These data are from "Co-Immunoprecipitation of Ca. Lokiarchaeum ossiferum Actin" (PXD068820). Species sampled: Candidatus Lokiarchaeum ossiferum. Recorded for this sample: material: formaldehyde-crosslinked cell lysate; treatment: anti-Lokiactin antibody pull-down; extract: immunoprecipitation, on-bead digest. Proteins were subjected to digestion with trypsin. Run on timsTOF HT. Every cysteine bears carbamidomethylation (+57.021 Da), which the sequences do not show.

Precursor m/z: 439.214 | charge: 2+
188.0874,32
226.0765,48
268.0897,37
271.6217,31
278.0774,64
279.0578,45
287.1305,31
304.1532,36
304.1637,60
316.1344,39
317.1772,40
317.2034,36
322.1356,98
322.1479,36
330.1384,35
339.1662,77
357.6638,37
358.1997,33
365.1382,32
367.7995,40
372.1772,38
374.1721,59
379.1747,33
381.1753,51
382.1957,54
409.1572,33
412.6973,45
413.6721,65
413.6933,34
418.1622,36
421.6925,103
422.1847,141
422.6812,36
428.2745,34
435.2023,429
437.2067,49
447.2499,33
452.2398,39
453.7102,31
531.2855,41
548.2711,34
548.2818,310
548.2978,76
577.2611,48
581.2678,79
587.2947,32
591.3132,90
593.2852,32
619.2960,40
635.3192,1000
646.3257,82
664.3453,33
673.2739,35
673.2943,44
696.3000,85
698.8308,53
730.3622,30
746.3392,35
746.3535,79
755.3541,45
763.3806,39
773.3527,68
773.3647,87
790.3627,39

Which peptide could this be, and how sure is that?
  NQSIMER	0.98

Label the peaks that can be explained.
287.13 [y2-NH3]; 304.16 [y2]; 330.14 [b3]; 374.17 [IME internal]; 382.20 [y6^2]; 435.20 [y3]; 548.28 [y4]; 635.32 [y5]; 746.35 [y6-NH3]; 763.38 [y6]

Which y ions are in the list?
y2, y3, y4, y5 and y6.

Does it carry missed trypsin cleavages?
There are none.